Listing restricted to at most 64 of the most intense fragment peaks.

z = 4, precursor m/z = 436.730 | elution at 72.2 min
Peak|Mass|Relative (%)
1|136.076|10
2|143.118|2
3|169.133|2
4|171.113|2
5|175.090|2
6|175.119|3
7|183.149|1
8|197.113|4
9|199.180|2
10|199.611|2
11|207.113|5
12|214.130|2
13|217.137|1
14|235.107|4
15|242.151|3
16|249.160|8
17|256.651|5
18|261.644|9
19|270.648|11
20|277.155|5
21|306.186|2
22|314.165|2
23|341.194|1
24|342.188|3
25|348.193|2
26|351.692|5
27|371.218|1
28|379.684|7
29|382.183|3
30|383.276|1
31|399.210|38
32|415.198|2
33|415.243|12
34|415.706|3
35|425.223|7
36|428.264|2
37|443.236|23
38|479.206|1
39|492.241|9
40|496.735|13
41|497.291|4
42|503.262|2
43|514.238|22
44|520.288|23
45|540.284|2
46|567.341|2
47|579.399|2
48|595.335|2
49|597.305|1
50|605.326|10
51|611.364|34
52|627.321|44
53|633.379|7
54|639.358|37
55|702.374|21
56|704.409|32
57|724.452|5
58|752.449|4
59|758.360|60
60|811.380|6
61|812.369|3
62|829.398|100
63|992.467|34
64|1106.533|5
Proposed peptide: GRQTPVLYAMLDHSR
How sure: almost certain
Modified residues: none; Formula: C75H122N24O22S; Calculated mass: 1742.8886 Da; Share of listed intensity explained: 75%; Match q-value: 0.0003; Protein: Myelin protein P0 (Mpz, P27573); Protein's organism: Mus musculus; Neutral mass: 1742.891 Da
Fragment annotation: 136.076 (Y immonium); 175.119 (y1); 207.113 (internal YA-CO); 214.130 (b2); 235.107 (internal YA); 249.160 (internal LY-CO); 261.644 (b5-H2O²⁺); 270.648 (b5²⁺); 277.155 (internal LY); 314.165 (y5²⁺); 342.188 (b3); 348.193 (internal LYA); 379.684 (y6²⁺); 382.183 (y3-NH3); 399.210 (y3); 415.198 (y7²⁺); 415.243 (a4); 425.223 (b4-H2O); 443.236 (b4); 496.735 (y8²⁺); 514.238 (y4); 540.284 (b5); 611.364 (a6); 627.321 (y5); 639.358 (b6); 752.449 (b7); 758.360 (y6); 811.380 (y7-H2O); 812.369 (y7-NH3); 829.398 (y7); 992.467 (y8)

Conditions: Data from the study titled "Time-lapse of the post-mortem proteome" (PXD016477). Sample: Mus musculus. Recorded for this sample: strain: CBB6F1; material: mandible (dentary); genotype: wild type; treatment: post-mortem at 21 °C; time: 24 h post-mortem. The peptides come from proteins digested with trypsin. Spectra from Q Exactive.